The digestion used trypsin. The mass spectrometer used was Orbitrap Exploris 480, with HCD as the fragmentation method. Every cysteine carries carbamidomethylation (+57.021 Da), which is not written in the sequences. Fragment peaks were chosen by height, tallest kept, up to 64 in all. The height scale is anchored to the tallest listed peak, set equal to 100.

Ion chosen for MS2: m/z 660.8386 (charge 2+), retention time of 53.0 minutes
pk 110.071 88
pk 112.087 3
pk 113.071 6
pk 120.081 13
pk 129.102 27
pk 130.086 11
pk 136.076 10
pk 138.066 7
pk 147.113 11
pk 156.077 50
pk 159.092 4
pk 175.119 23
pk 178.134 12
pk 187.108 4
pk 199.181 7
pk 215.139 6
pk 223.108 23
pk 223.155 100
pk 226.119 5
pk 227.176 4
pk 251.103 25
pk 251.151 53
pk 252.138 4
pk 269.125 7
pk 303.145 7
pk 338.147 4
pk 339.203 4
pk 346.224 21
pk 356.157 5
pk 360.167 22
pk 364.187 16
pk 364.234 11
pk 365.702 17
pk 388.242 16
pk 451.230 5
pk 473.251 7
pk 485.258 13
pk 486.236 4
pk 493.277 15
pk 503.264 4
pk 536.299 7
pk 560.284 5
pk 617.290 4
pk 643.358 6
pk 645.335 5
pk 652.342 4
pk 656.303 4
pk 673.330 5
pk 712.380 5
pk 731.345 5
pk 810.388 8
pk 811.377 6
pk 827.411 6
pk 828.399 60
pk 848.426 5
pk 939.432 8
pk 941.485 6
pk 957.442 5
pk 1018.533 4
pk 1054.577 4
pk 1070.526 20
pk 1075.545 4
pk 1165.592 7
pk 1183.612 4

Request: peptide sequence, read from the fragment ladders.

Charge 2+ and m/z 660.8386 put the neutral mass of the precursor at 1319.663 Da.

y series (read from the C-terminus; start 19.018, water plus a proton):
y1 156.077: +137.059 = H
y2 303.145: +147.068 = F
y3 360.167: +57.022 = G
y4 473.251: +113.084 = L/I
y5 560.284: +87.033 = S
y7 731.345: +171.061 = a gap consistent with G + N
y8 828.399: +97.054 = P
y9 957.442: +129.043 = E
y10 1070.526: +113.084 = L/I
y11 1183.612: +113.086 = L/I
Going from the last y ion to the whole peptide (MH+): 137.06 = H

b-ion ladder, read starting at the N-terminus, from a single proton (1.007):
b2 251.151: +250.144 = a gap consistent with H + L/I
b3 364.234: +113.083 = L/I
b4 493.277: +129.043 = E
b? 848.426: +355.149 = a gap, not read here
b? 1018.533: +170.107 = a gap consistent with A + V, or G + L/I
b? 1165.592: +147.059 = F
Between the last b ion and the whole peptide (MH+ - H2O): 137.07 = H

What the steps support is HLLEP[171.061]SLGFH; they leave the rest open. I and L are not distinguished.

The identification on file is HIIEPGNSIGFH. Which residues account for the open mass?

171.061: GN, 171.064 by calculation
Calculated mass 1319.662 Da; observed 1319.663 Da.

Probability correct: 99%
Fragment assignments:
- a_2, 223.155
- Imm-H, 110.071
- y_8, 828.399
- b_2, 251.151
- y_1, 156.077
- y_3, 360.167
- b_3-H2O, 346.224
- y_10, 1070.526
- b_4, 493.277
- Imm-F, 120.081
- b_3, 364.234
- y_8-H2O, 810.388
- y_9-H2O, 939.432
- b_11, 1165.592
- y_2, 303.145
- int. II-CO, 199.181
- int. PGN, 269.125
- y_4, 473.251
- y_1-H2O, 138.066
- y_8-NH3, 811.377
- int. PGNS, 356.157
- y_9, 957.442
- y_5, 560.284
- b_8, 848.426
- y_7, 731.345
- y_11, 1183.612
- int. II, 227.176
- b_10, 1018.533